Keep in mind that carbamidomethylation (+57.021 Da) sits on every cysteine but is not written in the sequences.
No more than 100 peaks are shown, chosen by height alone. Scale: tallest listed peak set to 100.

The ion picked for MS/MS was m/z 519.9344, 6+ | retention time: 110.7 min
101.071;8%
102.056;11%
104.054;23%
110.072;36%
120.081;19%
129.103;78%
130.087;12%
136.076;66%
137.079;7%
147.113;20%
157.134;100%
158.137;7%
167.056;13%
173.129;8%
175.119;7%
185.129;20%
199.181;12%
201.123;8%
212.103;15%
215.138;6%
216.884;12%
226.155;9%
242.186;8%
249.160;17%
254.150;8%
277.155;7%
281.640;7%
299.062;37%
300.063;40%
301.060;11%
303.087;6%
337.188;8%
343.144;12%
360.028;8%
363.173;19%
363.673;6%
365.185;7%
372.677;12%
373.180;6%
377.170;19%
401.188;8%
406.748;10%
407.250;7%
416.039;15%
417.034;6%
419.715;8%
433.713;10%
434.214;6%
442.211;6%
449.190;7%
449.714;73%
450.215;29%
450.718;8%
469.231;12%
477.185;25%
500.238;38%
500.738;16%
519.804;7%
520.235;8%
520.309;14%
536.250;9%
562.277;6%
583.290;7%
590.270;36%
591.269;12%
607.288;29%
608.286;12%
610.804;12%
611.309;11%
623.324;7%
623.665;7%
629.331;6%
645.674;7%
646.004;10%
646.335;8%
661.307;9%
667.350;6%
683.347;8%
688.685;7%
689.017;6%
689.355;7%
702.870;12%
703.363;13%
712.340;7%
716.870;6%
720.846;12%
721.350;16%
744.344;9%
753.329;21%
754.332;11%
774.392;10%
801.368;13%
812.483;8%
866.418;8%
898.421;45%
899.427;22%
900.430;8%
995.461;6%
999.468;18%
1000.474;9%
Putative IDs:
* ALSDHHIYLEGTLLKPN[Ammonia-loss]MVTPGHACTQK 0.55
Observed mass: 3113.563 Da
Ion assignments: 101.071 [Q immonium], 102.056 [E immonium], 104.054 [M immonium], 110.072 [H immonium], 129.103 [y1-H2O], 130.087 [y1-NH3], 136.076 [Y immonium], 137.079 [Y immonium 13C], 147.113 [y1], 157.134 [a2], 158.137 [a2 13C], 173.129 [internal LS-CO], 185.129 [b2], 201.123 [internal LS], 215.138 [internal TL], 226.155 [internal KP], 242.186 [internal LK], 249.160 [internal IY-CO], 254.150 [b3-H2O], 277.155 [internal IY], 372.677 [y6(2+)], 373.180 [y6(2+) 13C], 401.188 [y7(2+)], 449.714 [y8(2+)], 450.215 [y8(2+) 13C], 450.718 [y8(2+) 13C2], 469.231 [b8(2+)], 477.185 [internal SDHH], 500.238 [y9(2+)], 500.738 [y9(2+) 13C], 536.250 [y4], 607.288 [y5], 608.286 [y5 13C], 629.331 [b17(3+)], 646.004 [y18(3+)], 646.335 [y18(3+) 13C], 661.307 [b6], 716.870 [b13-H2O(2+)], 744.344 [y6], 774.392 [b7], 801.368 [y7], 898.421 [y8], 899.427 [y8 13C], 900.430 [y8 13C2], 999.468 [y9], 1000.474 [y9 13C]

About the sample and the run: Sample from Homo sapiens. Sample conditions: material: brain tissue; clinical group: idiopathic Parkinson's disease. For digestion, trypsin was used. MS2 spectra: HCD, acquired on Q Exactive HF.